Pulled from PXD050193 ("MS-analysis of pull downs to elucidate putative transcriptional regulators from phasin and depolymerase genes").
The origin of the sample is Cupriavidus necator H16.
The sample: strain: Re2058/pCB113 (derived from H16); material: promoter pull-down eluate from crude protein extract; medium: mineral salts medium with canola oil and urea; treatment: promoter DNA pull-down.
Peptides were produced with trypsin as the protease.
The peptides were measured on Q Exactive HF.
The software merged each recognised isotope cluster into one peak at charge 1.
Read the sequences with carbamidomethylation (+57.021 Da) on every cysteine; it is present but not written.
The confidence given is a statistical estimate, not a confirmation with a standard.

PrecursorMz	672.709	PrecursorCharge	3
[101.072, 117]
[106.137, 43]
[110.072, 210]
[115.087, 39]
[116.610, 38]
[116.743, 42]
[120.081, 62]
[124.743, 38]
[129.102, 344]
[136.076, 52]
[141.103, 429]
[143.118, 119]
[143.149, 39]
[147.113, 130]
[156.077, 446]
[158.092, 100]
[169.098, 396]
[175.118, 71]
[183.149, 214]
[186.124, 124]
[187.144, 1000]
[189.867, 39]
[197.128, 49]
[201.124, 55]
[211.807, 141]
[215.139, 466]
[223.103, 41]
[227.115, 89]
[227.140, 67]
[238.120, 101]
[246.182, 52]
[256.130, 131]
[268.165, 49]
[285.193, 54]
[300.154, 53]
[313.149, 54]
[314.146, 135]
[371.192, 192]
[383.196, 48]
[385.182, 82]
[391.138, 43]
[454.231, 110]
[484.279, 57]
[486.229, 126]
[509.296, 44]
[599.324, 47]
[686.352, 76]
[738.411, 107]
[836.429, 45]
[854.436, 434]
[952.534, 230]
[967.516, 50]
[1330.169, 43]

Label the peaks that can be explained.
y1: 156.077
y2: 227.115
y3: 314.146
y4: 385.182
y5: 486.229
y6: 599.324
y7: 686.352
y9: 854.436
y10: 967.516
b2: 215.139
b10: 952.534
y9-H2O: 836.429
b2-H2O: 197.128
a2: 187.144
int PA-CO: 141.103
int PA: 169.098
int GK: 186.124
int SI: 201.124
int PAS-H2O: 238.120
int PAS: 256.130
int PAV: 268.165
int VGK: 285.193
int PAVDA: 454.231
Imm-H: 110.072

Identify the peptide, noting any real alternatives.
TIVGKPAVDAPIPASITASAH (0.99)

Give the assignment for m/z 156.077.
The annotation at m/z 156.077 is y1, which stands for the last residue (H), charge 1+.